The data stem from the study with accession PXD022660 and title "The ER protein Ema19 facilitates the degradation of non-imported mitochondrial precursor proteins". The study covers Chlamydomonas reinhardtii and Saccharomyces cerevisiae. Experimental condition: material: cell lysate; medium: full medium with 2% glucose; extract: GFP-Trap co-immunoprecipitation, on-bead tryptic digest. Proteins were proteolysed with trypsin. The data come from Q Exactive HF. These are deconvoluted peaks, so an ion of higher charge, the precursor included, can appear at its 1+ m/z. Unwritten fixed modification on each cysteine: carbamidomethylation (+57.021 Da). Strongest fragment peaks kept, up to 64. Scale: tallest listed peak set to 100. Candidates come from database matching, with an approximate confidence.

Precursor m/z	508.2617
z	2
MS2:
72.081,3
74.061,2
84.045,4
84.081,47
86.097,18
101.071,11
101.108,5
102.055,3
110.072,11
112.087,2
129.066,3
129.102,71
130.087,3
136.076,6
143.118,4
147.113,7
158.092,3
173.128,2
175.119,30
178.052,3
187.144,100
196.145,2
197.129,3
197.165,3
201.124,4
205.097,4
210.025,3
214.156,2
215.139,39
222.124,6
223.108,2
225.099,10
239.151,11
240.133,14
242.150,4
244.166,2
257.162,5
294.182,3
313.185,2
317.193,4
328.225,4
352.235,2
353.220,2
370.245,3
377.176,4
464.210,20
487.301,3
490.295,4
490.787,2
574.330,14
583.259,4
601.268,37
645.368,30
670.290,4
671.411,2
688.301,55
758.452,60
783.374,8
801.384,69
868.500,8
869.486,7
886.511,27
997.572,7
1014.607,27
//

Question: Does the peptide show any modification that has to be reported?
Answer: No, none to report.

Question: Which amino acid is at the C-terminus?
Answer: Arginine, R.

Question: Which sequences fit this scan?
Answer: TILSHSSDR
Certainty: very high

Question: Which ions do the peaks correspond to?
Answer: 175.12 -> y(1); 377.18 -> y(3); 464.21 -> y(4); 601.27 -> y(5); 688.30 -> y(6); 801.38 -> y(7); 215.14 -> b(2); 328.23 -> b(3); 158.09 -> y(1)-NH3; 583.26 -> y(5)-H2O; 670.29 -> y(6)-H2O; 783.37 -> y(7)-H2O; 197.13 -> b(2)-H2O; 74.06 -> a(1); 187.14 -> a(2); 173.13 -> internal LS-CO; 201.12 -> internal LS; 225.10 -> internal SH; 86.10 -> imm L/I; 110.07 -> imm H; 112.09 -> imm R-NH3

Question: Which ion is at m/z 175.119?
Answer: The ion observed at m/z 175.119 is y(1). It represents the last residue (R), charge 1+.